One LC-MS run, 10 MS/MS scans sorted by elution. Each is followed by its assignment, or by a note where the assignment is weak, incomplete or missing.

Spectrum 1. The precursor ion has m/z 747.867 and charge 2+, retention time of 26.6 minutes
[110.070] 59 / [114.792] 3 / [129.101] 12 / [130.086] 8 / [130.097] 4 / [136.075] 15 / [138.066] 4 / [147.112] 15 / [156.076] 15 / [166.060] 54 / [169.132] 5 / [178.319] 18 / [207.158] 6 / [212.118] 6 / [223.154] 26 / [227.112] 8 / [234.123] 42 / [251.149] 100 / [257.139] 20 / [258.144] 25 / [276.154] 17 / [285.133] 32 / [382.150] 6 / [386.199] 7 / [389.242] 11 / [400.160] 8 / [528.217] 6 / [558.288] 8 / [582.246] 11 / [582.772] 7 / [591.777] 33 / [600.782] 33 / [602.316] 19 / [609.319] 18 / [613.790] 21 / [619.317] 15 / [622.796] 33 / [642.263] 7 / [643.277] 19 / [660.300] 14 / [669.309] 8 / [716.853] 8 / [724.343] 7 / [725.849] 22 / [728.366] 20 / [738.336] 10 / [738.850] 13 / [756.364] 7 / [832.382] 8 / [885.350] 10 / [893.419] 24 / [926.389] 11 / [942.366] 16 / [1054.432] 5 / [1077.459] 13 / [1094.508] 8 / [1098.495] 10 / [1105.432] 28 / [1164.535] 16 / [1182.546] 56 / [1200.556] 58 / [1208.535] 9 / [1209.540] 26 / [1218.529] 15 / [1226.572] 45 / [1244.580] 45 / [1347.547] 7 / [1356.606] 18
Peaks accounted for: 110.070: immonium H, 129.101: y1-H2O, 130.086: y1-NH3, 147.112: y1, 223.154: a2, 251.149: b2, 258.144: y2-NH3, 386.199: y3-H2O, 602.316: y5, 613.790: y11-H2O²⁺, 622.796: y11²⁺, 643.277: b6, 728.366: a7, 738.850: prec-H2O²⁺, 756.364: b7, 893.419: b8, 1226.572: y11-H2O, 1244.580: y11
Suggested sequence: IHPVGDLHPTEQK plus an aluminium ion in place of three protons (+23.958 Da), site not determined
How sure: 40%

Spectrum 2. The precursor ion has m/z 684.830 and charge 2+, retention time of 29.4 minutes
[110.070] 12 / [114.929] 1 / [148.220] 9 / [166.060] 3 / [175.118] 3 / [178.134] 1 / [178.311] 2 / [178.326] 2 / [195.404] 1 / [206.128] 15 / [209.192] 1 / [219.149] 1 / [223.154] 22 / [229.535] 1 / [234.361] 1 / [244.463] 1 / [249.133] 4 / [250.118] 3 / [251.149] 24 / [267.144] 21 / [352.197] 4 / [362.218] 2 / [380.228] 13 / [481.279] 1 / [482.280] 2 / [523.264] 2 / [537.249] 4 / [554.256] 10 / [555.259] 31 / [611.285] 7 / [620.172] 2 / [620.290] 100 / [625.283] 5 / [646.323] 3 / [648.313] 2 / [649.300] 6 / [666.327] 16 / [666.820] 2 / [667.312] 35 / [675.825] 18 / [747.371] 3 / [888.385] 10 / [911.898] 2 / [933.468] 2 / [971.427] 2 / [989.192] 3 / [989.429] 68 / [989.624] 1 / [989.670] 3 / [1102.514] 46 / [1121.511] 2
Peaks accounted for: 110.070: immonium H, 175.118: y1, 249.133: b2-H2O, 267.144: b2, 362.218: b3-H2O, 380.228: b3, 481.279: b4, 523.264: y5, 675.825: prec-H2O²⁺, 888.385: y8, 971.427: y9-H2O, 989.429: y9, 1102.514: y10
Suggested sequence: LH(ox)ITSDYGYGAR
How sure: 30%

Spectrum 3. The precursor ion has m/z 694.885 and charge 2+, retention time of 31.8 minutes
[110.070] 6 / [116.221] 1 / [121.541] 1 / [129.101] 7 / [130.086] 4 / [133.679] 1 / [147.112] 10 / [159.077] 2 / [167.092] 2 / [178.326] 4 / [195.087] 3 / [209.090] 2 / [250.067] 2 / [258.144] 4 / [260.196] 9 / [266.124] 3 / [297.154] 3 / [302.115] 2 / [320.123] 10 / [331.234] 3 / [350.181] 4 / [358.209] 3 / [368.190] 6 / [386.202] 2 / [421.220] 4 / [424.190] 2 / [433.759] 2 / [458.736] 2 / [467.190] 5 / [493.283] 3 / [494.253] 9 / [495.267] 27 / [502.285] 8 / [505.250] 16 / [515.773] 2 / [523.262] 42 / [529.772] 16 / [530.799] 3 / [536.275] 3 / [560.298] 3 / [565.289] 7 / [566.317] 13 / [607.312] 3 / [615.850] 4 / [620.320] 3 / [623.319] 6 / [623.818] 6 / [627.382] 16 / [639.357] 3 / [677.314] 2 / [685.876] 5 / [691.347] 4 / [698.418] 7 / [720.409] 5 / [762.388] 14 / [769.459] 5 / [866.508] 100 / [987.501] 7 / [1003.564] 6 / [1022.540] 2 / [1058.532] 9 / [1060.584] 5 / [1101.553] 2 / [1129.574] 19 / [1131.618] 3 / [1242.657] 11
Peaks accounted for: 110.070: immonium H, 129.101: y1-H2O, 130.086: y1-NH3, 147.112: y1, 159.077: b2, 167.092: internal GH-CO, 195.087: internal GH, 258.144: b3, 260.196: y2, 266.124: internal AGH, 297.154: internal AAPG, 331.234: y3, 358.209: a5, 368.190: b5-H2O, 386.202: b5, 421.220: b10-H2O²⁺, 433.759: y10²⁺, 458.736: b11²⁺, 494.253: b12²⁺, 495.267: a6, 502.285: y11²⁺, 505.250: b6-H2O, 523.262: b6, 529.772: b13²⁺, 530.799: y12²⁺, 565.289: b14²⁺, 566.317: y13²⁺, 615.850: y14²⁺, 620.320: b7, 627.382: y7, 685.876: prec-H2O²⁺, 691.347: b8, 698.418: y8, 762.388: b9, 769.459: y9, 866.508: y10, 987.501: b12, 1003.564: y11, 1058.532: b13, 1060.584: y12, 1129.574: b14, 1131.618: y13, 1242.657: b15
Suggested sequence: TGVAGHPAAPGAAALK
How sure: 99%
Modified residues: none
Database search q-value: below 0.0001

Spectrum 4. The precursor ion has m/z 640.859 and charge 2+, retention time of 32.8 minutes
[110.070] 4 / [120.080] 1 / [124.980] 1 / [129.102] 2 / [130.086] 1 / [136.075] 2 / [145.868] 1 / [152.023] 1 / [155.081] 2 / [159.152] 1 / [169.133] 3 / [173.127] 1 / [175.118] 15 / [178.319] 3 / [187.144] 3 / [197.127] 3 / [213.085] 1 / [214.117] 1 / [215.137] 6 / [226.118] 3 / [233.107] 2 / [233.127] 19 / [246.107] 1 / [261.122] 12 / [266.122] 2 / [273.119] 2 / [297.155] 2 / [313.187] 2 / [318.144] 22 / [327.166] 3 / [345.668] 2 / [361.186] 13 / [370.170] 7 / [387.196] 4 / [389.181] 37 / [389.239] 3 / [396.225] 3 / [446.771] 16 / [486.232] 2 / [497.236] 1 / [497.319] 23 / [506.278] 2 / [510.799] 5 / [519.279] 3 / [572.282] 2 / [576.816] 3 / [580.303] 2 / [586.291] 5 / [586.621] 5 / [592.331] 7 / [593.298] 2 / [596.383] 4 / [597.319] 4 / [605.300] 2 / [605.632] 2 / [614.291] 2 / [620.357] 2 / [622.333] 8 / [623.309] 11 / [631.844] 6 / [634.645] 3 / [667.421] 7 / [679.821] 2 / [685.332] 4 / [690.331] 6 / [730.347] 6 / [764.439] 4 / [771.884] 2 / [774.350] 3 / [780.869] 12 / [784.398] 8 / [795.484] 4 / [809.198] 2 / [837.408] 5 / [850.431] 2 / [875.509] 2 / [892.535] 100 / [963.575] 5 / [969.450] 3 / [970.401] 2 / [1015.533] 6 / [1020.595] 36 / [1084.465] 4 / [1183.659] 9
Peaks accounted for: 129.102: y1-H2O, 130.086: y1-NH3, 136.075: immonium Y, 169.133: internal VP-CO, 197.127: internal VP, 226.118: internal PQ, 233.127: a2, 261.122: b2, 297.155: internal APQ, 318.144: b3, 361.186: a4, 389.181: b4, 396.225: internal PQAV, 446.771: y8²⁺, 486.232: b5, 497.319: y4, 510.799: y10²⁺, 519.279: b10²⁺, 592.331: y11²⁺, 596.383: y5, 614.291: b6, 667.421: y6, 685.332: b7, 784.398: b8, 795.484: y7, 875.509: y8-NH3, 892.535: y8, 963.575: y9, 1020.595: y10, 1183.659: y11
Suggested sequence: PYGAPQAVPRPK
How sure: 99%
Modified residues: none
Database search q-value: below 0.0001

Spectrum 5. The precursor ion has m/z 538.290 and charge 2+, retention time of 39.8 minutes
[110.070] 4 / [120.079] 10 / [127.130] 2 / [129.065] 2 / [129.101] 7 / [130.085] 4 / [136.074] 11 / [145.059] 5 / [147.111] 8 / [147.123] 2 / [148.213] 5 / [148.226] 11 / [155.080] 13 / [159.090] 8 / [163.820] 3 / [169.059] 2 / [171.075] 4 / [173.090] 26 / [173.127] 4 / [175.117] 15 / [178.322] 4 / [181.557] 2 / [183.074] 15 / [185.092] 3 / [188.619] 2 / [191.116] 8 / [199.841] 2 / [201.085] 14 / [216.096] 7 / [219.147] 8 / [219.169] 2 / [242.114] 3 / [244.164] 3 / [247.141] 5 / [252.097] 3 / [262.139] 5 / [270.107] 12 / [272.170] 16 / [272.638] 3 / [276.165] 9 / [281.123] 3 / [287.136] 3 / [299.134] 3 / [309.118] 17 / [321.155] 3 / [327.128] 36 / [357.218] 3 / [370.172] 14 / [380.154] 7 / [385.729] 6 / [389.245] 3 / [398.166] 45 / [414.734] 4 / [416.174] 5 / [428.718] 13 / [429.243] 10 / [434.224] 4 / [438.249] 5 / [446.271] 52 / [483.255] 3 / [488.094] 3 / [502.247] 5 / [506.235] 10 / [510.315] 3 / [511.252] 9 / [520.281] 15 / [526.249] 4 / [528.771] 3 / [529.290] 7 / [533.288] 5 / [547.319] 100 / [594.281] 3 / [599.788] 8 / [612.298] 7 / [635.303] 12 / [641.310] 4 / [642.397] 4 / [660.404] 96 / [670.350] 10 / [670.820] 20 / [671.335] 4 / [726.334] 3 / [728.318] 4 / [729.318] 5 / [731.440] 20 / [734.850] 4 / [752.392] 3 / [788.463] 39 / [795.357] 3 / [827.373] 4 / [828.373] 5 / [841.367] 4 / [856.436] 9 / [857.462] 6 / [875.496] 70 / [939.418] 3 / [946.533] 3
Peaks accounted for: 129.065: internal GA, 145.059: internal SG, 173.090: a2, 175.117: y1, 183.074: b2-H2O, 201.085: b2, 216.096: internal ASG, 270.107: b3-H2O, 276.165: y2, 287.136: internal ASGA, 327.128: b4-H2O, 357.218: y7-H2O²⁺, 385.729: y8-H2O²⁺, 389.245: y3, 398.166: b5-H2O, 416.174: b5, 429.243: y4-NH3, 438.249: y9²⁺, 446.271: y4, 511.252: b6-H2O, 529.290: prec-H2O²⁺, 547.319: y5, 612.298: b7-H2O, 642.397: y6-H2O, 660.404: y6, 731.440: y7, 788.463: y8, 875.496: y9, 946.533: y10
Suggested sequence: EASGALTGLTR
How sure: 99%
Modified residues: none
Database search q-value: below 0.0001

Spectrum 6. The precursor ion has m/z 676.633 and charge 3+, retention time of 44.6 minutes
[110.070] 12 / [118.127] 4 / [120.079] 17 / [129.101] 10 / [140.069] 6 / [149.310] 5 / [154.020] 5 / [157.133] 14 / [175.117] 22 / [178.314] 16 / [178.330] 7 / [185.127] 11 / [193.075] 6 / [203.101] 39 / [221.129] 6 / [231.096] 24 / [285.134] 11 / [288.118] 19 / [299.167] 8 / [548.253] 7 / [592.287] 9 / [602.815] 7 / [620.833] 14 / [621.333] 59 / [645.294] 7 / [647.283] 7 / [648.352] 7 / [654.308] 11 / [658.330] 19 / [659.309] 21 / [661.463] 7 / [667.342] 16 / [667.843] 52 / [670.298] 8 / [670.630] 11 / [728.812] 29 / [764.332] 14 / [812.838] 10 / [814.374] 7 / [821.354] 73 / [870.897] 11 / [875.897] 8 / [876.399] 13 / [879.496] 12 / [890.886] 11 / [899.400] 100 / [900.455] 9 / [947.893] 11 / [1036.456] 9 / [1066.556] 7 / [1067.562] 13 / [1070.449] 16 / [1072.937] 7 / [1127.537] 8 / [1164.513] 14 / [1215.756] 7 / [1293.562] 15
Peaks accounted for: 110.070: immonium H, 175.117: y1, 203.101: a2, 231.096: b2, 288.118: b3, 647.283: y9²⁺, 654.308: y5-NH3, 670.630: prec-H2O³⁺, 728.812: y10²⁺, 764.332: y11²⁺, 812.838: y12-NH3²⁺, 821.354: y12²⁺, 870.897: y13²⁺, 890.886: y14-NH3²⁺, 899.400: y14²⁺, 1036.456: y7, 1164.513: y8, 1293.562: y9
Suggested sequence: TEGVNAYEQC(nem)HH(ox)LTER
How sure: 40%
Runners-up: TEGVNAYEQC(nem)H(ox)HLTER, 30%
Too few site-determining ions to place the modification firmly.

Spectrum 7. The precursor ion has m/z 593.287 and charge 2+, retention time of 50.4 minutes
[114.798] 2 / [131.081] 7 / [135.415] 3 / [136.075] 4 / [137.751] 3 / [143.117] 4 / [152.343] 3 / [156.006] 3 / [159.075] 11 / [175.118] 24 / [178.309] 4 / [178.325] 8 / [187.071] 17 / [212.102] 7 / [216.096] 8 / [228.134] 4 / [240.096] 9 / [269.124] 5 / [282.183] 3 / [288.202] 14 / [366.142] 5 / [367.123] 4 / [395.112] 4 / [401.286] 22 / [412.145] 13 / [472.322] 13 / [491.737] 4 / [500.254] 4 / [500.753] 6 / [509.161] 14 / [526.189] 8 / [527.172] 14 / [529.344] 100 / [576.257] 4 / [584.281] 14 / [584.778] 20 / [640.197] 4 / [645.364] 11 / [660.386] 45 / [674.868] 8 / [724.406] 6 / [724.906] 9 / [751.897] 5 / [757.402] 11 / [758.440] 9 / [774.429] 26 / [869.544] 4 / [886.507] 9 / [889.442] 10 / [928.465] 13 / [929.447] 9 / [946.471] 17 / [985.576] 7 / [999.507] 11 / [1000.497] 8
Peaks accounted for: none made
Suggested sequence: unknown

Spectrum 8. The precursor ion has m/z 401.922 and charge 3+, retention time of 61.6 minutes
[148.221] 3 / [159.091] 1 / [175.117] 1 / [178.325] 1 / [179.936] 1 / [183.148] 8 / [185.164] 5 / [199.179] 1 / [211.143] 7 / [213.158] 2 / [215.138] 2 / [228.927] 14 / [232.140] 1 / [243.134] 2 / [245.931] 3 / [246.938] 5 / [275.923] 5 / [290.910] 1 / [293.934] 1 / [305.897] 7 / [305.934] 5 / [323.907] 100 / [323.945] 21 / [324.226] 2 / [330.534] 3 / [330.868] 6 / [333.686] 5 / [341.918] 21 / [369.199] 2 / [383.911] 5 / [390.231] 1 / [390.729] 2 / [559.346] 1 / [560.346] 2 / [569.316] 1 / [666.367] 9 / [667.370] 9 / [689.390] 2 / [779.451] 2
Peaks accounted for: 175.117: y1, 185.164: a2, 213.158: b2, 232.140: y2, 330.534: y9³⁺, 330.868: y9³⁺ 13C, 333.686: y6²⁺, 369.199: y3, 390.231: y7²⁺, 390.729: y7²⁺ 13C, 569.316: y5, 666.367: y6, 667.370: y6 13C, 779.451: y7
Suggested sequence: LVPIIPSLHGR with an M+2 precursor
How sure: 85%
Modified residues: none
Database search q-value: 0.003

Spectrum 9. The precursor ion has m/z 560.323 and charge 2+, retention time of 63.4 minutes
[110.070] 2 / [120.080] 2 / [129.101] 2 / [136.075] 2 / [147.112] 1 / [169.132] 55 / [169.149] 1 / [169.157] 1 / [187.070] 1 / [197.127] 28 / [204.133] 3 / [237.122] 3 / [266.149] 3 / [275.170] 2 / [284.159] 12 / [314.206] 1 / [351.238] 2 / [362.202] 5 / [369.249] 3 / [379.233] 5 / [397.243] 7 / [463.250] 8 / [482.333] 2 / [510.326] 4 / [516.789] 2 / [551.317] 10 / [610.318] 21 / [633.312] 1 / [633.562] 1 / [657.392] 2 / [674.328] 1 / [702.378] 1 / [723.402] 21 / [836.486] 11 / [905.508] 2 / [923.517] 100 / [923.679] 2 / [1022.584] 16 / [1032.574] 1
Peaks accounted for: 120.080: immonium F, 129.101: y1-H2O, 147.112: y1, 169.132: a2, 197.127: b2, 204.133: y2, 266.149: b3-H2O, 275.170: y3, 284.159: b3, 314.206: internal SLL, 362.202: y4, 369.249: a4, 379.233: b4-H2O, 397.243: b4, 463.250: y5, 482.333: a5, 510.326: b5, 551.317: prec-H2O²⁺, 610.318: y6, 657.392: b6, 723.402: y7, 836.486: y8, 905.508: y9-H2O, 923.517: y9, 1022.584: y10
Suggested sequence: PVSLLFTSAGK
How sure: 99%
Modified residues: none
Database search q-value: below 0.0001

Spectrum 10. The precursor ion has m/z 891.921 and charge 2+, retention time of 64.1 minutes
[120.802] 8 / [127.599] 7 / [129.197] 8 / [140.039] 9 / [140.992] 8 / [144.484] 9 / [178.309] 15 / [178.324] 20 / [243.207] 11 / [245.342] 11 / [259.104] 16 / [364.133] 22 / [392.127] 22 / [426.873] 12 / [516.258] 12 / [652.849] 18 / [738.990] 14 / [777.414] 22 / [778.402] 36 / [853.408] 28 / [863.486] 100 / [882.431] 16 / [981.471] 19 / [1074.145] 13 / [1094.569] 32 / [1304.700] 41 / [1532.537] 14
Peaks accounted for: 364.133: a2, 392.127: b2, 652.849: y12²⁺, 853.408: y8, 981.471: y9, 1094.569: y10, 1304.700: y12
Suggested sequence: C(nem)YSPIIQSGGNYDLK
How sure: 90%
Modified residues: N-ethylmaleimide on C1
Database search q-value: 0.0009

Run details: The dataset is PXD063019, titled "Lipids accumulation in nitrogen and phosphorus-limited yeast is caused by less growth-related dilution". Species listed for the study: Yarrowia lipolytica and Rhodotorula toruloides. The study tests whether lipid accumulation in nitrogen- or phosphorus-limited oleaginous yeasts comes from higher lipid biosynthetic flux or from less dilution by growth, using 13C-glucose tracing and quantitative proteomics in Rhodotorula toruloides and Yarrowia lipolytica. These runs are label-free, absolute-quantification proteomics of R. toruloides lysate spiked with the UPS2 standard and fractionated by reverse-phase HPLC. Conditions of this sample: strain: IFO0880; material: cells; method: label-free data-dependent acquisition, Orbitrap Fusion Lumos. Proteins were digested with trypsin. Fragmentation mode: HCD.